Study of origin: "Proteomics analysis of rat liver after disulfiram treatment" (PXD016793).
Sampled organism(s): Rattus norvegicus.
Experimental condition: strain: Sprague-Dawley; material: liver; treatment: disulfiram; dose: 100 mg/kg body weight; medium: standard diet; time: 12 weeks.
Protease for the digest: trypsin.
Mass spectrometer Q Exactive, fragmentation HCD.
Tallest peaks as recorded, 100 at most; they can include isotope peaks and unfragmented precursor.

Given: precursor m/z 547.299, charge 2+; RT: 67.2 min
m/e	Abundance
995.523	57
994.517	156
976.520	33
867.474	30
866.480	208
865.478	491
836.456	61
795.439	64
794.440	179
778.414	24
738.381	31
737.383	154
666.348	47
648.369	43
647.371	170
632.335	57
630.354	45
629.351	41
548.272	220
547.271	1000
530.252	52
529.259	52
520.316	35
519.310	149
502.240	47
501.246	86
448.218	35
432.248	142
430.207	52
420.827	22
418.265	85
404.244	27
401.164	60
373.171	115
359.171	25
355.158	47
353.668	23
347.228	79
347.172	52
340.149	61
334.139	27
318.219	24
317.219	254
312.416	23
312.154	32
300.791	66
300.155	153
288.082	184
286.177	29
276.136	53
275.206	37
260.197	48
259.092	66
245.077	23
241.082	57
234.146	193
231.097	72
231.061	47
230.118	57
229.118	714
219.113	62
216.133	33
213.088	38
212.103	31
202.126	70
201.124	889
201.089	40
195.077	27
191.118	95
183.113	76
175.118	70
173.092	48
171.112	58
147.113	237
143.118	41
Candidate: VEAFQTAISK
Certainty: almost certain, 99%
Modifications: none | Molecular formula: C49H80N12O16 | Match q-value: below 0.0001 | Precursor neutral mass: 1092.583 Da | Residues the ladder does not order: none
What each peak is:
  147.11 y1
  173.09 internal TA
  191.12 internal AF-CO
  201.12 a2
  202.13 a2 isotope
  216.13 y2-H2O
  219.11 internal AF
  229.12 b2
  234.15 y2
  276.14 internal FQ
  286.18 internal TAI
  300.16 b3
  347.17 internal AFQ
  347.23 y3
  418.27 y4
  448.22 internal AFQT
  519.31 y5
  520.32 y5 isotope
  647.37 y6
  648.37 y6 isotope
  794.44 y7
  795.44 y7 isotope
  865.48 y8
  866.48 y8 isotope
  994.52 y9
  995.52 y9 isotope